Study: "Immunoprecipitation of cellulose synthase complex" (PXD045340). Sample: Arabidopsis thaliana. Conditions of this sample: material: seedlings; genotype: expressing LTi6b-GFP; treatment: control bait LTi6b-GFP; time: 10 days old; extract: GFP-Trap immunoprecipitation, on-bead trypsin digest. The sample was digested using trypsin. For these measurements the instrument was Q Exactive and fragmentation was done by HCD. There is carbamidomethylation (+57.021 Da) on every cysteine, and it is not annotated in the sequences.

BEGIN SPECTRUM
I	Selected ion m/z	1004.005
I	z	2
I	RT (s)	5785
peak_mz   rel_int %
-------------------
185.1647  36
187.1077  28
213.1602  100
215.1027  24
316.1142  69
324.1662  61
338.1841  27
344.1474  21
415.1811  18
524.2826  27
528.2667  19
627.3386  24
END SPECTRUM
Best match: LVVDEAINDDNSVVSLHPA (0.90)
Chemical formula: C86H139N23O32 | Calculated mass: 2005.9956 Da | Cleavages seen: 5 of 18 | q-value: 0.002 | Precursor neutral mass: 2005.995 Da | Order taken from the database: L1-V2, V3-A6, I7-V14, S15-L16, P18-A19
Fragment annotation: 213.1602 is b2+; 316.1142 is internal DEA; 324.1662 is y3+; 185.1647 is a2+; 187.1077 is y2+; 338.1841 is internal SLH; 524.2826 is y5+; 627.3386 is b6+; 215.1027 is internal VD; 344.1474 is internal VDE; 415.1811 is internal VDEA